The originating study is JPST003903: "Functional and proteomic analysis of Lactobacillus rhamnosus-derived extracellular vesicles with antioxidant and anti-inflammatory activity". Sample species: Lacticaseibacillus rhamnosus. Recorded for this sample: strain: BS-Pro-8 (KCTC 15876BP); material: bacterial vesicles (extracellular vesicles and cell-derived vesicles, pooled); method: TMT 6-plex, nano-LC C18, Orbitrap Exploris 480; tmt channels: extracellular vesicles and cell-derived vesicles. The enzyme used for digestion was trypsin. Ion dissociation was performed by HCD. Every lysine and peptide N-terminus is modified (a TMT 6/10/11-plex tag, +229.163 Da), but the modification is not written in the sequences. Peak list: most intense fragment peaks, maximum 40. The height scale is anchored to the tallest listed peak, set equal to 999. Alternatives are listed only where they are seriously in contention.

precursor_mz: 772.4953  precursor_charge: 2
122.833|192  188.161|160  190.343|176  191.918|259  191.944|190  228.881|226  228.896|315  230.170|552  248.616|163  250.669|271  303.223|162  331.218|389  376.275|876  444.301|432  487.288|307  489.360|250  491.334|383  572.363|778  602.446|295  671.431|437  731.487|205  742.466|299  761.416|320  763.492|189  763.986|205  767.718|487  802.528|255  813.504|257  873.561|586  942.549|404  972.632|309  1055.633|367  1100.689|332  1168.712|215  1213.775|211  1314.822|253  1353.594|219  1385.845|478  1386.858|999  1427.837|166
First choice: TLQVAAELIK
Confidence: 0.99
Mods: only the fixed ones
Chemical formula: C65[13C]8H128N14[15N]2O19
Calculated monoisotopic mass: 1542.9751 Da
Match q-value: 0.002
Neutral mass: 1542.976 Da
Termini: one end was not made by the enzyme
Stretches of unproven order: none
Ions assigned: 230.170 (tag ion), 303.223 (a1), 331.218 (b1), 376.275 (y1), 444.301 (b2), 489.360 (y2), 572.363 (b3), 602.446 (y3), 671.431 (b4), 731.487 (y4), 742.466 (b5), 763.492 (parent-H2O²⁺), 763.986 (parent-NH3²⁺), 802.528 (y5), 813.504 (b6), 873.561 (y6), 942.549 (b7), 972.632 (y7), 1055.633 (b8), 1100.689 (y8), 1168.712 (b9), 1213.775 (y9)